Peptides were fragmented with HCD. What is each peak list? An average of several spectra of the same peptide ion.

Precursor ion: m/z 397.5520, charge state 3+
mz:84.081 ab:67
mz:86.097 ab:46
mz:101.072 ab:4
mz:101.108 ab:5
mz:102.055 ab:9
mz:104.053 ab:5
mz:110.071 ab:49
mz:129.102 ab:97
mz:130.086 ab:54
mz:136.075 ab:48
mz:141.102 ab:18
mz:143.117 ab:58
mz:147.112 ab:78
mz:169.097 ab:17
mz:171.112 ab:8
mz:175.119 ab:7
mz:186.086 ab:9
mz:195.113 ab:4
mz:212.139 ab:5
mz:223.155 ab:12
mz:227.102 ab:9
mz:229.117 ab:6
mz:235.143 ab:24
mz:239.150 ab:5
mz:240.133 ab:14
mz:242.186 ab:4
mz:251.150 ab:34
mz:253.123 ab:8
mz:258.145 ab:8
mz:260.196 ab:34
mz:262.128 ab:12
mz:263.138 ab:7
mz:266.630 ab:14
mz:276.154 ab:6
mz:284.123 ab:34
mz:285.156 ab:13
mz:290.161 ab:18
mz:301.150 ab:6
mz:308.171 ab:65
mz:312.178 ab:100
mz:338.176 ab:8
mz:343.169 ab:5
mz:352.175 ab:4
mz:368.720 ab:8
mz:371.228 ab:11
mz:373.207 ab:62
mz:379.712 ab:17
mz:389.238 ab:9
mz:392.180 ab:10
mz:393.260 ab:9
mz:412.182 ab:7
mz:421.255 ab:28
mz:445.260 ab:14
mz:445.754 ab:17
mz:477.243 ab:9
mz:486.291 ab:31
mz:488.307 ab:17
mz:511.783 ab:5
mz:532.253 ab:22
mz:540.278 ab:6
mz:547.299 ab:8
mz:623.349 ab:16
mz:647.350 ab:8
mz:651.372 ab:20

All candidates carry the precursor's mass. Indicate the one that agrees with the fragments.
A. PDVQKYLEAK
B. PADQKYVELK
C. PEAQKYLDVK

B fits best. Matches among the b and y ions: 4 for A, 12 for B and 3 for C.

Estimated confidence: 99%
Annotated peaks:
84.081 → immonium K-NH3
86.097 → immonium L/I
101.072 → immonium Q
101.108 → immonium K
102.055 → immonium E
129.102 → y1-H2O
130.086 → y1-NH3
136.075 → immonium Y
141.102 → a2
147.112 → y1
169.097 → b2
242.186 → y2-H2O
260.196 → y2
262.128 → b5-NH3^2
284.123 → b3
343.169 → b6-H2O^2
352.175 → b6^2
371.228 → y3-H2O
389.238 → y3
392.180 → int. YVE
412.182 → b4
445.260 → y7-H2O^2
445.754 → y7-NH3^2
488.307 → y4
511.783 → y8^2
540.278 → b5
547.299 → y9^2
651.372 → y5